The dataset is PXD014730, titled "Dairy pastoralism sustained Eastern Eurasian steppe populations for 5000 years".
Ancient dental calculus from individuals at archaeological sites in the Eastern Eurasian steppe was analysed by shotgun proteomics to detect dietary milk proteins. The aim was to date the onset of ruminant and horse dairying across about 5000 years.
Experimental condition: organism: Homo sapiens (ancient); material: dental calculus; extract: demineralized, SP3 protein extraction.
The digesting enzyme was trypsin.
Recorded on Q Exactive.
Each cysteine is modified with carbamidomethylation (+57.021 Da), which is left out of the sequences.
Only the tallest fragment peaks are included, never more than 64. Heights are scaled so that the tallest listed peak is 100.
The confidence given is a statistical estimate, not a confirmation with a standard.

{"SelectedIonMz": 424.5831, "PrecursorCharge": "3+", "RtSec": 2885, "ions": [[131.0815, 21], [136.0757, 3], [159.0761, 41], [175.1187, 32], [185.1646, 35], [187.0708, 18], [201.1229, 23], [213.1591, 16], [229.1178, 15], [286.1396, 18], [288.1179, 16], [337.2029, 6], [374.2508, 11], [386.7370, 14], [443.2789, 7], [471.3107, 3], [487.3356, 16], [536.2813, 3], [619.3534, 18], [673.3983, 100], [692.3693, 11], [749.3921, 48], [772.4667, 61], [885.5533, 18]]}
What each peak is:
ion	m/z
y1 +R	175.1187
y3 +AK	374.2508
y4 +I	487.3356
y6 +GE	673.3983
y6^2	337.2029
y7 +V	772.4667
y7^2	386.7370
y8 +L	885.5533
y8^2	443.2789
b2 +TG	159.0761
b3 +E	288.1179
a2	131.0815
VL-CO internal	185.1646
GE internal	187.0708
EV-CO internal	201.1229
VL internal	213.1591
EV internal	229.1178
GEV internal	286.1396
Peptide matches:
1) TGEVLVGEIAKR - 95%
Chemical formula: C55H98N16O18
Precursor error: +2.3 ppm
Share of listed intensity explained: 85%
Bonds covered: 8 of 11
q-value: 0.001
Precursor neutral mass: 1270.727 Da
Order taken from the database: T1-G2, G7-E8, A10-K11